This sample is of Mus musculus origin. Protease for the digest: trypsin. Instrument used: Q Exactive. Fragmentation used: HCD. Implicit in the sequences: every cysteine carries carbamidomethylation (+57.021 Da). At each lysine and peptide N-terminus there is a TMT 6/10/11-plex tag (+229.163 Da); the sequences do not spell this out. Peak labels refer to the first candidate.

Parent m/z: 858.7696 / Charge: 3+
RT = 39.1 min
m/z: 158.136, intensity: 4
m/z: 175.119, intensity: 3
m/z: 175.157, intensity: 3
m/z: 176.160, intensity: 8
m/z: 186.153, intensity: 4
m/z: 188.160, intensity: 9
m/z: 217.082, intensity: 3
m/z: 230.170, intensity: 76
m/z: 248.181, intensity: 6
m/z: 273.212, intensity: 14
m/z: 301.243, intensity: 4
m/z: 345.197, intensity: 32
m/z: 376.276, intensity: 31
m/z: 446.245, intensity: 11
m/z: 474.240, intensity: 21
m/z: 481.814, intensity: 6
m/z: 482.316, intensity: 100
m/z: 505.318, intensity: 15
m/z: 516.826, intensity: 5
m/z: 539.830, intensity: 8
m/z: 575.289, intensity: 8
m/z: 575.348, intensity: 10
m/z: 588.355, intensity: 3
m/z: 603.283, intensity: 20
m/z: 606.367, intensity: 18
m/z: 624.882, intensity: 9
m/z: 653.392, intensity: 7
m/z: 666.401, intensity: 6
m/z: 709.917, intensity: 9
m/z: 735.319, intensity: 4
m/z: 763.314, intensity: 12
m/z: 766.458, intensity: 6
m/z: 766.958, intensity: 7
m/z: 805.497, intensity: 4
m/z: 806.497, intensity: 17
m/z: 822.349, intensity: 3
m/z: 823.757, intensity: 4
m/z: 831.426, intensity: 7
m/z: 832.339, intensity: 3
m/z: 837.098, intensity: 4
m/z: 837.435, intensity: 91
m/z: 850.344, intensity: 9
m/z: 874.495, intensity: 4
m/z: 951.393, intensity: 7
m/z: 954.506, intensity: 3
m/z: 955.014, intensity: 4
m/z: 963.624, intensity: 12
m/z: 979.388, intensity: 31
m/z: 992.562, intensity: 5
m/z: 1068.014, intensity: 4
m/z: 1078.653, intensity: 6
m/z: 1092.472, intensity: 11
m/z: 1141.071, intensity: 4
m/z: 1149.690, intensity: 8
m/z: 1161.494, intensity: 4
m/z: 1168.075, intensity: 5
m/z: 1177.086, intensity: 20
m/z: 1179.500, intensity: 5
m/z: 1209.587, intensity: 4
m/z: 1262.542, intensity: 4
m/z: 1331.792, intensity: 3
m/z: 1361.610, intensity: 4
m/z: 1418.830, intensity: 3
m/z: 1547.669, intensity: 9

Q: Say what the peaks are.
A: 217.082 internal SE, 230.170 intact tag, 345.197 b1, 376.276 y1, 446.245 a2, 474.240 b2, 482.316 y4(2+), 505.318 y2, 539.830 y5(2+), 575.289 a3, 575.348 y6(2+), 588.355 y3-H2O, 603.283 b3, 606.367 y3, 624.882 y7(2+), 735.319 a4, 763.314 b4, 822.349 a5, 832.339 b5-H2O, 837.435 parent-CH4SO(3+), 850.344 b5, 951.393 a6, 963.624 y4, 979.388 b6, 1078.653 y5, 1092.472 b7, 1149.690 y6, 1161.494 b8-H2O, 1179.500 b8, 1262.542 b9-CH4SO, 1331.792 y8-CH4SO, 1361.610 b10-CH4SO, 1418.830 y9-CH4SO, 1547.669 b12-CH4SO

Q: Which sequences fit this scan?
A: DEECSELSM[+15.9949]VADKTEK
ID confidence: almost certain, 99%

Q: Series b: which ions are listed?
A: b1, b2, b3, b4, b5, b6, b7 and b8.

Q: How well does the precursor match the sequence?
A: theoretical_mz=858.7676; error=+2.3 ppm.

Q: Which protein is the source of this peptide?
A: Major urinary protein 11 (Mup11, P04938), residues 80 to 95; the same sequence is also encoded elsewhere (other genes: 16).